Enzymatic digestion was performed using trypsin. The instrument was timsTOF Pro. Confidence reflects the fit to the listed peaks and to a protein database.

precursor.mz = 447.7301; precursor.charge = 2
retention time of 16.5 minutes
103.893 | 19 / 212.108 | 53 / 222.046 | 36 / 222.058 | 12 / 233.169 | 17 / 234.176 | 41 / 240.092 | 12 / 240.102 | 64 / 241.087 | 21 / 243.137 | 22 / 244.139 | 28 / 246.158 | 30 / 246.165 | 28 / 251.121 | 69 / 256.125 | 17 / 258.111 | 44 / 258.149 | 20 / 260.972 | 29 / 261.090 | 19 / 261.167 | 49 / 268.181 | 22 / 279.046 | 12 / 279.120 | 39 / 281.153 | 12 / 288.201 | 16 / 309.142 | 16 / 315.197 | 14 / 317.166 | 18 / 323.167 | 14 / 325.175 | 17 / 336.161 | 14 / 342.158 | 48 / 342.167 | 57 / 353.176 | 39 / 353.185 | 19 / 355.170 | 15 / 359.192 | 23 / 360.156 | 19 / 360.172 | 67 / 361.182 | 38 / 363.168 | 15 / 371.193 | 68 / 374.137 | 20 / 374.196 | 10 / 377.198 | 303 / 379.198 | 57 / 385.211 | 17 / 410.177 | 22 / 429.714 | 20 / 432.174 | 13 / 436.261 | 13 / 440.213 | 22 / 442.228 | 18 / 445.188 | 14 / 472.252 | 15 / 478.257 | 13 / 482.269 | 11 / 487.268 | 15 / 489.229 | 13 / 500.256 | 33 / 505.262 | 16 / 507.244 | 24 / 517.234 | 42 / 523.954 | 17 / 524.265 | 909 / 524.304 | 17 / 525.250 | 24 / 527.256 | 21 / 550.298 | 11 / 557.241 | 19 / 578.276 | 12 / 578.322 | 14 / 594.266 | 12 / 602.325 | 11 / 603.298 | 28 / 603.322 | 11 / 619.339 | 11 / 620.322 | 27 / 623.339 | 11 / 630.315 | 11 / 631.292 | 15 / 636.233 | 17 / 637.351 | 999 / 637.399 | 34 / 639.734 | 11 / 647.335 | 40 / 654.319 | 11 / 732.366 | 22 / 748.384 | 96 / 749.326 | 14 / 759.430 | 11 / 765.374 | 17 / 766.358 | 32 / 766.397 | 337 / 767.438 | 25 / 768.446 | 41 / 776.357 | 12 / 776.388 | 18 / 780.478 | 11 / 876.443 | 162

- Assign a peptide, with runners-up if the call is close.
  QELFMAR - 99%

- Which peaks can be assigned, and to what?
  240.102 b2-H2O, 243.137 internal EL, 246.158 y2, 251.121 internal FM-CO, 258.111 b2, 279.120 internal FM, 353.185 b3-H2O, 360.172 y3-NH3, 371.193 b3, 377.198 y3, 500.256 b4-H2O, 507.244 y4-NH3, 524.265 y4, 620.322 y5-NH3, 631.292 b5-H2O, 637.351 y5, 748.384 y6-H2O, 766.397 y6

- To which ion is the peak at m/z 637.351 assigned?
  At m/z 637.351: y5, corresponding to the last 5 residues (LFMAR), charge 1+.

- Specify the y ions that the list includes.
  y2, y3, y4, y5 and y6.

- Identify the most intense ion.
  The annotation at m/z 637.351 is y5, which stands for the last 5 residues (LFMAR), charge 1+.

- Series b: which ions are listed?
  b2 and b3.